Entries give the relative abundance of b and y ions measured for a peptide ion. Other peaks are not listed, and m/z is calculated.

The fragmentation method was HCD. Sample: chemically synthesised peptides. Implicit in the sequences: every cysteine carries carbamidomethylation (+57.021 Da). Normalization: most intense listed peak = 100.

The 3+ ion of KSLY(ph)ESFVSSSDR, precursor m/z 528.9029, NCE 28
```
m=175.119 h=10 <y1>
m=276.125 h=3 <y5^2+>
m=377.178 h=7 <y3>
m=394.665 h=1 <b6^2+>
m=464.210 h=22 <y4>
m=551.242 h=100 <y5>
m=572.248 h=1 <b4>
m=650.310 h=24 <y6>
m=701.291 h=6 <b5>
m=788.323 h=23 <b6>
m=797.379 h=1 <y7>
m=935.391 h=46 <b7>
m=1034.459 h=4 <b8>
```

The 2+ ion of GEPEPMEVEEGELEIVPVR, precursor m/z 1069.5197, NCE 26
```
m=175.119 h=3 <y1>
m=187.071 h=1 <b2>
m=284.124 h=2 <b3>
m=371.240 h=40 <y3>
m=413.167 h=8 <b4>
m=470.309 h=15 <y4>
m=583.393 h=5 <y5>
m=641.260 h=4 <b6>
m=712.435 h=6 <y6>
m=770.303 h=6 <b7>
m=825.519 h=5 <y7>
m=863.440 h=57 <y15^2+>
m=869.371 h=9 <b8>
m=954.562 h=2 <y8>
m=976.488 h=100 <y17^2+>
m=998.414 h=4 <b9>
m=1011.583 h=11 <y9>
m=1127.456 h=4 <b10>
m=1140.626 h=7 <y10>
m=1269.668 h=14 <y11>
m=1313.520 h=1 <b12>
m=1368.737 h=8 <y12>
m=1497.780 h=3 <y13>
m=1725.873 h=6 <y15>
m=1767.799 h=2 <b16>
```

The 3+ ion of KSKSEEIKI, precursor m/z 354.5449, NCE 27
```
m=132.102 h=81 <y1>
m=216.134 h=46 <b2>
m=260.197 h=88 <y2>
m=344.229 h=4 <b3>
m=345.177 h=8 <b6^2+>
m=373.281 h=31 <y3>
m=401.719 h=15 <b7^2+>
m=423.750 h=12 <y7^2+>
m=465.766 h=15 <b8^2+>
m=467.266 h=100 <y8^2+>
m=502.324 h=12 <y4>
m=560.304 h=4 <b5>
m=631.366 h=12 <y5>
m=689.346 h=31 <b6>
m=718.398 h=62 <y6>
m=802.430 h=50 <b7>
```

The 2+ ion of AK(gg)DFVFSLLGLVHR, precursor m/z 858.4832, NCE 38
```
m=175.119 h=31 <y1>
m=312.178 h=17 <y2>
m=314.182 h=10 <b2>
m=411.246 h=9 <y3>
m=429.209 h=14 <b3>
m=581.352 h=29 <y5>
m=694.436 h=25 <y6>
m=807.520 h=14 <y7>
m=894.552 h=53 <y8>
m=1041.620 h=100 <y9>
m=1140.689 h=40 <y10>
m=1287.757 h=31 <y11>
m=1402.784 h=52 <y12>
```

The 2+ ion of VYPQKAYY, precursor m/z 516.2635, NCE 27
```
m=182.081 h=22 <y1>
m=263.139 h=21 <b2>
m=345.145 h=2 <y2>
m=385.198 h=100 <y6^2+>
m=425.727 h=3 <b7^2+>
m=466.729 h=7 <y7^2+>
m=488.250 h=1 <b4>
m=544.277 h=7 <y4>
m=672.335 h=4 <y5>
m=687.382 h=1 <b6>
m=769.388 h=82 <y6>
m=850.446 h=6 <b7>
m=932.451 h=1 <y7>
```

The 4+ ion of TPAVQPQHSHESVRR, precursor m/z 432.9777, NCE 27
```
m=175.119 h=5 <y1>
m=199.108 h=9 <b2>
m=259.164 h=3 <y4^2+>
m=270.145 h=5 <b3>
m=336.509 h=5 <y8^3+>
m=392.215 h=5 <y6^2+>
m=411.546 h=24 <y10^3+>
m=435.731 h=17 <y7^2+>
m=454.232 h=3 <y11^3+>
m=487.255 h=9 <y12^3+>
m=497.272 h=3 <b5>
m=504.260 h=29 <y8^2+>
m=510.934 h=28 <y13^3+>
m=543.285 h=29 <y14^3+>
m=568.289 h=3 <y9^2+>
m=616.816 h=100 <y10^2+>
m=680.845 h=21 <y11^2+>
m=730.379 h=10 <y12^2+>
m=765.898 h=5 <y13^2+>
```

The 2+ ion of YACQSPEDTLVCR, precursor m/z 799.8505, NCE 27
```
m=175.119 h=3 <y1>
m=235.108 h=8 <b2>
m=335.150 h=13 <y2>
m=395.138 h=21 <b3>
m=434.218 h=9 <y3>
m=495.240 h=4 <y8^2+>
m=523.197 h=8 <b4>
m=538.756 h=2 <y9^2+>
m=547.302 h=5 <y4>
m=610.229 h=14 <b5>
m=648.350 h=11 <y5>
m=682.800 h=23 <y11^2+>
m=718.319 h=2 <y12^2+>
m=763.377 h=6 <y6>
m=892.419 h=4 <y7>
m=989.472 h=100 <y8>
m=1076.504 h=58 <y9>
m=1204.563 h=19 <y10>
m=1264.551 h=1 <b11>
m=1364.593 h=6 <y11>
```

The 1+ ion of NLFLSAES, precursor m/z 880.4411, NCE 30
```
m=228.134 h=42 <b2>
m=235.092 h=3 <y2>
m=306.130 h=3 <y3>
m=375.203 h=100 <b3>
m=488.287 h=7 <b4>
m=506.246 h=2 <y5>
m=575.319 h=3 <b5>
m=646.356 h=2 <b6>
```

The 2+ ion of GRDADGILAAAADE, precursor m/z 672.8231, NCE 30
```
m=148.060 h=37 <y1>
m=263.087 h=89 <y2>
m=334.124 h=23 <y3>
m=343.167 h=5 <b7^2+>
m=399.709 h=43 <b8^2+>
m=405.162 h=18 <y4>
m=435.227 h=100 <b9^2+>
m=470.746 h=73 <b10^2+>
m=476.199 h=9 <y5>
m=506.265 h=16 <b11^2+>
m=515.221 h=21 <b5>
m=547.236 h=6 <y6>
m=572.242 h=7 <b6>
m=660.320 h=5 <y7>
m=685.326 h=51 <b7>
m=798.410 h=52 <b8>
m=869.448 h=68 <b9>
m=940.485 h=67 <b10>
m=1011.522 h=50 <b11>
m=1082.559 h=34 <b12>
m=1197.586 h=9 <b13>
```

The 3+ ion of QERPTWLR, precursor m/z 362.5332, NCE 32
```
m=175.119 h=67 <y1>
m=288.203 h=100 <y2>
m=336.695 h=6 <y5^2+>
m=414.210 h=1 <b3>
m=414.746 h=18 <y6^2+>
m=456.240 h=4 <b7^2+>
m=474.282 h=69 <y3>
m=479.267 h=20 <y7^2+>
m=511.262 h=4 <b4>
m=575.330 h=27 <y4>
m=612.310 h=2 <b5>
m=672.383 h=25 <y5>
```

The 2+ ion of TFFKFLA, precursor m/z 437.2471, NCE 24
```
m=203.139 h=3 <y2>
m=249.123 h=37 <b2>
m=350.207 h=3 <y3>
m=386.723 h=10 <y6^2+>
m=392.723 h=2 <b6^2+>
m=478.302 h=9 <y4>
m=524.287 h=3 <b4>
m=625.371 h=100 <y5>
m=671.355 h=8 <b5>
m=772.439 h=9 <y6>
m=784.439 h=7 <b6>
```

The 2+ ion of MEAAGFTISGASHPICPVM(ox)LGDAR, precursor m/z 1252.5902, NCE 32
```
m=175.119 h=16 <y1>
m=246.156 h=100 <y2>
m=261.090 h=11 <b2>
m=332.127 h=16 <b3>
m=361.183 h=2 <y3>
m=403.165 h=5 <b4>
m=418.204 h=9 <y4>
m=460.186 h=5 <b5>
m=531.289 h=9 <y5>
m=607.254 h=7 <b6>
m=678.324 h=5 <y6>
m=708.302 h=9 <b7>
m=821.386 h=7 <b8>
m=842.401 h=5 <y16^2+>
m=874.445 h=23 <y8>
m=908.418 h=5 <b9>
m=1034.476 h=16 <y9>
m=1036.477 h=11 <b11>
m=1147.560 h=2 <y10>
m=1244.613 h=82 <y11>
m=1260.568 h=23 <b13>
m=1381.672 h=7 <y12>
m=1468.703 h=7 <y13>
m=1470.705 h=11 <b15>
m=1596.762 h=2 <y15>
m=1630.735 h=5 <b16>
m=1796.878 h=2 <y17>
```

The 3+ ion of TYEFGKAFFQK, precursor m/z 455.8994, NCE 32
```
m=147.113 h=64 <y1>
m=265.118 h=100 <b2>
m=275.171 h=24 <y2>
m=384.724 h=8 <y6^2+>
m=413.235 h=24 <y7^2+>
m=422.240 h=44 <y3>
m=486.769 h=60 <y8^2+>
m=551.290 h=40 <y9^2+>
m=569.308 h=44 <y4>
m=632.822 h=16 <y10^2+>
m=640.345 h=92 <y5>
m=768.440 h=24 <y6>
m=825.462 h=92 <y7>
m=972.530 h=44 <y8>
m=1101.573 h=8 <y9>
```

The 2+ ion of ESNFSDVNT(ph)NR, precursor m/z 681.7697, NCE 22
```
m=175.119 h=4 <y1>
m=217.082 h=4 <b2>
m=289.162 h=9 <y2>
m=331.125 h=17 <b3>
m=470.176 h=7 <y3>
m=478.193 h=14 <b4>
m=516.711 h=5 <y8^2+>
m=573.732 h=18 <y9^2+>
m=584.219 h=38 <y4>
m=617.248 h=7 <y10^2+>
m=680.252 h=6 <b6>
m=683.287 h=17 <y5>
m=779.321 h=6 <b7>
m=798.314 h=39 <y6>
m=885.346 h=100 <y7>
m=1032.415 h=16 <y8>
m=1146.458 h=5 <y9>
```